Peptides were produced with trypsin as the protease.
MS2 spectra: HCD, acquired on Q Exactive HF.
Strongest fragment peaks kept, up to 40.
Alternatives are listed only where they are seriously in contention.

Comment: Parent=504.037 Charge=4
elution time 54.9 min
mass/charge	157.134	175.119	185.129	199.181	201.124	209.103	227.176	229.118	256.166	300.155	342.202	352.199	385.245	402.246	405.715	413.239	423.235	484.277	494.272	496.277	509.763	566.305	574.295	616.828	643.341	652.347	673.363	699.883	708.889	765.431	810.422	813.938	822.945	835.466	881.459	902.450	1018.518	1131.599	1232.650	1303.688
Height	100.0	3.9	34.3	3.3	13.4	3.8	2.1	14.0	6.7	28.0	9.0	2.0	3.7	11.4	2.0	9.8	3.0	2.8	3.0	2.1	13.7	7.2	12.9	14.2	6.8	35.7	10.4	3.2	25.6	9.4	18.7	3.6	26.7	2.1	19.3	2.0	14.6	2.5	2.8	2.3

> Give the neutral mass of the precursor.
The neutral mass is 2012.119 Da, from (m/z − 1.00728) × 4.

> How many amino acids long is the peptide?
Peptide length = 19 residues.

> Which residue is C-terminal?
R, that is, arginine.

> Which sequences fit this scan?
* AIAIDLLATLHAHVGDLNR - confident

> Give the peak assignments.
175.119 is y1 +R, 402.246 is y3 +LN, 574.295 is y5 +GD, 673.363 is y6 +V, 810.422 is y7 +H, 405.715 is y7++, 881.459 is y8 +A, 1018.518 is y9 +H, 509.763 is y9++, 1131.599 is y10 +L, 566.305 is y10++, 1232.650 is y11 +T, 616.828 is y11++, 1303.688 is y12 +A, 652.347 is y12++, 708.889 is y13++ +L, 765.431 is y14++ +L, 822.945 is y15++ +D, 185.129 is b2 +AI, 256.166 is b3 +A, 484.277 is b5 +ID, 643.341 is y12-H2O++, 699.883 is y13-H2O++, 813.938 is y15-H2O++, 157.134 is a2, 199.181 is internal-LL-CO, 201.124 is internal-ID-CO, 209.103 is internal-HA, 227.176 is internal-LL, 229.118 is internal-ID, 300.155 is internal-AID, 342.202 is internal-IDL, 352.199 is internal-TLH, 413.239 is internal-IAID, 423.235 is internal-ATLH

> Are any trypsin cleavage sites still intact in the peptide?
Count: 0.

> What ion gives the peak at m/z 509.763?
m/z 509.763 is assigned as y9++, that is, the last 9 residues (HAHVGDLNR), charge 2+.

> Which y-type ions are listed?
y1, y3, y5, y6, y7, y8, y9, y10, y11, y12, y13, y14 and y15.

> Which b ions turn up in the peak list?
b2, b3 and b5.